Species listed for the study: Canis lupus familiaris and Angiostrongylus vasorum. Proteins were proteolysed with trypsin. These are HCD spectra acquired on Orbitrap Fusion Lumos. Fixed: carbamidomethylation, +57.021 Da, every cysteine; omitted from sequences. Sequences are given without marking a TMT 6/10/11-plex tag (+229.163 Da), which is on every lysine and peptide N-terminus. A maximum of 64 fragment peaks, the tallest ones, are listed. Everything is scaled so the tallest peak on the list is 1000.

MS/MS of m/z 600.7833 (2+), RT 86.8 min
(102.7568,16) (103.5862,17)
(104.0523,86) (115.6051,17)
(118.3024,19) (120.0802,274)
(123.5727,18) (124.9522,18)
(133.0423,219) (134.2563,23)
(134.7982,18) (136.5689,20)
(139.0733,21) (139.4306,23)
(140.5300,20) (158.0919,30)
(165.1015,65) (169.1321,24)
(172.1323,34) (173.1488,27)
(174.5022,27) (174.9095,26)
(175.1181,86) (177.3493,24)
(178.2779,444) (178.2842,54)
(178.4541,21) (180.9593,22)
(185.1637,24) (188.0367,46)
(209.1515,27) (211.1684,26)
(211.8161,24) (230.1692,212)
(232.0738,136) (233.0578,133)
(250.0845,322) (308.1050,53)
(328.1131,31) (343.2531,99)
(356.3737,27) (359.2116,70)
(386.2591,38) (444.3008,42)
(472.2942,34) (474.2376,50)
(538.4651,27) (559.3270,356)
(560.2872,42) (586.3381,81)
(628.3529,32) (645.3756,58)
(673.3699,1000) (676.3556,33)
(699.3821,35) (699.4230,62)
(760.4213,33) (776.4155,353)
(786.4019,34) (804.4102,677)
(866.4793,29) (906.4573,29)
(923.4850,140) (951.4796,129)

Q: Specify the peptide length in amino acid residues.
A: It has 8 residues.

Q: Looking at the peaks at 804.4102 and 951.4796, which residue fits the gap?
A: It works out to 147.0694, which fits phenylalanine (F) (residue mass 147.0684).

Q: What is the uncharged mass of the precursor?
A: From (m/z − 1.00728) × 2 we get 1199.552 Da.

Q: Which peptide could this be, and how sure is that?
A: ITDNMFCA
ID confidence: very strong

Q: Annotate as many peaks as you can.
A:
* 673.3699 = b4
* 804.4102 = b5
* 559.3270 = b3
* 776.4155 = a5
* 250.0845 = y2
* 120.0802 = F immonium
* 133.0423 = C(cam) immonium
* 230.1692 = whole tag
* 923.4850 = a6
* 232.0738 = y2-18
* 951.4796 = b6
* 343.2531 = b1
* 104.0523 = M immonium
* 645.3756 = a4
* 308.1050 = FC internal
* 444.3008 = b2
* 786.4019 = b5-18

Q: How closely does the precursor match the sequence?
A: The calculated m/z equals 600.7832; accordingly, the error equals +0.2 ppm.

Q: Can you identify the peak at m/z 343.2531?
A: The peak at m/z 343.2531 is the ion b1, which here means the first residue (I), charge 1+.

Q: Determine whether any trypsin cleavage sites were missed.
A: None.